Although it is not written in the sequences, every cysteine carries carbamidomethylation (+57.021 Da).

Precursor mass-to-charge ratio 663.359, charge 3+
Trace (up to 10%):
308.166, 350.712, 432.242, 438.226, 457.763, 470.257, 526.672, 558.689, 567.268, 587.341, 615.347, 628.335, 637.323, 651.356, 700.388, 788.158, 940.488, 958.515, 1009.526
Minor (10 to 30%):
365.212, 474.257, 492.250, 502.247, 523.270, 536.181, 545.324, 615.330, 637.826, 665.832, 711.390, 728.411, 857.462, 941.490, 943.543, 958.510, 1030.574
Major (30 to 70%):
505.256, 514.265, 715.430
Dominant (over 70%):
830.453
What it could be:
  NHLHLLETSIDGILADVK [99%]
PTMs: none
Chemical formula: C88H146N24O28
Calculated monoisotopic mass: 1987.0738 Da
Explained intensity: 71%
Backbone bonds with an ion: 11 of 17
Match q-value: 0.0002
Protein match: Laminin subunit gamma-2 (Lamc2, Q61092)
Position in protein: 1152-1169
Fragment matches:
ion	m/z
b(5)++	308.166
y(4)	432.242
b(4)	502.247
b(9)-H2O++	514.265
b(9)++	523.270
y(5)	545.324
b(5)	615.330
b(11)++	637.323
b(11)++ isotope	637.826
b(12)++	665.832
b(6)-NH3	711.390
y(7)	715.430
b(6)	728.411
y(8)	830.453
b(7)	857.462
b(8)-H2O	940.488
b(8)-NH3	941.490
y(9)	943.543
b(8)	958.510
y(10)	1030.574

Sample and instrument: Sample: Mus musculus. Recorded for this sample: strain: C57BL/6; material: lung; extract: extracellular matrix. Digestion was done with trypsin. The data come from Q Exactive HF.